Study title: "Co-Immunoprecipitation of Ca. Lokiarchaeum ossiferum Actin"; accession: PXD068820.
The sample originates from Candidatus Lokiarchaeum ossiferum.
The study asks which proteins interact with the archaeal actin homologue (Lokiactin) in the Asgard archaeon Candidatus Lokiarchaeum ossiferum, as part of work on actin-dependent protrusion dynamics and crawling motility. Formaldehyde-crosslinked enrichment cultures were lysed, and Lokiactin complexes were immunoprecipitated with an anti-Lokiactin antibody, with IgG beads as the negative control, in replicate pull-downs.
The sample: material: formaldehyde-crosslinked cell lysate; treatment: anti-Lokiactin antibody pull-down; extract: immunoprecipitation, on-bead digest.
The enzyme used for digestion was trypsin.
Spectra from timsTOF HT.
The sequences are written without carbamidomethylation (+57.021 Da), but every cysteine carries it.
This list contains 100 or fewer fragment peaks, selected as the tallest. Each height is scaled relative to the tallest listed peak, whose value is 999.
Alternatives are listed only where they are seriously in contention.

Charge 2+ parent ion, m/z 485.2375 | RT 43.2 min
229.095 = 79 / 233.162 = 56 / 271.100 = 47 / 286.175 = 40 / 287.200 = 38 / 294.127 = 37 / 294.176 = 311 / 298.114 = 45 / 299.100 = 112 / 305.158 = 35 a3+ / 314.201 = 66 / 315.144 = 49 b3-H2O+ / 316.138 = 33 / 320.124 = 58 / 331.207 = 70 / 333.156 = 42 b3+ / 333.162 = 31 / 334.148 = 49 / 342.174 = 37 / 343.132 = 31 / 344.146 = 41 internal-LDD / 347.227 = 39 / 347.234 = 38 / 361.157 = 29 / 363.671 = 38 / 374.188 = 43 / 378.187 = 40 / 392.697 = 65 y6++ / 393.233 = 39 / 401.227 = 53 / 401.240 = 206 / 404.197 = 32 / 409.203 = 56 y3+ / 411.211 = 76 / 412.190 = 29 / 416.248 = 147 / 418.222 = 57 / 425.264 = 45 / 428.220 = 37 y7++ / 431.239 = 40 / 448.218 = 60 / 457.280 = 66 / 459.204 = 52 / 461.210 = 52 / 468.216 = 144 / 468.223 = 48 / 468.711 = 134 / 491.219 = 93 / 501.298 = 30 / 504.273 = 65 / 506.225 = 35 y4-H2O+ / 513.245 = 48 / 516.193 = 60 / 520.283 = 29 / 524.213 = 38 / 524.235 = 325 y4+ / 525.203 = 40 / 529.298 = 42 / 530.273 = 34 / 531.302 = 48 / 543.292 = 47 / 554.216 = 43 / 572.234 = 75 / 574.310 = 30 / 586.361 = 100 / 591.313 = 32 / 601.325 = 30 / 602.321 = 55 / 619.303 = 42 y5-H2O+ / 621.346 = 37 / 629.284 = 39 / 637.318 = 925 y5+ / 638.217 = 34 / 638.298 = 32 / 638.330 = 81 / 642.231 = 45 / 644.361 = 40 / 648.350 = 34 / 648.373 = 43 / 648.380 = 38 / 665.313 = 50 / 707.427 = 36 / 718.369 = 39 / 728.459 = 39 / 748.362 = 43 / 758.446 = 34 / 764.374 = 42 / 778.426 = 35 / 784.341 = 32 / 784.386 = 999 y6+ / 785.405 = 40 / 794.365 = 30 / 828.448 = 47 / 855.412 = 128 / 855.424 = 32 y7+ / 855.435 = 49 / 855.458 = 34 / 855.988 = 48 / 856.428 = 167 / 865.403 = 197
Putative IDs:
1. NAFLDDFK, confident, 99%
Elemental formula: C45H64N10O14; Theoretical neutral mass: 968.4603 Da; Protein: Transcription regulator TrmB N-terminal domain-containing protein (NEF87_000855, A0ABY6HMF9); Position in protein: 867-874; Taxon: Candidatus Lokiarchaeum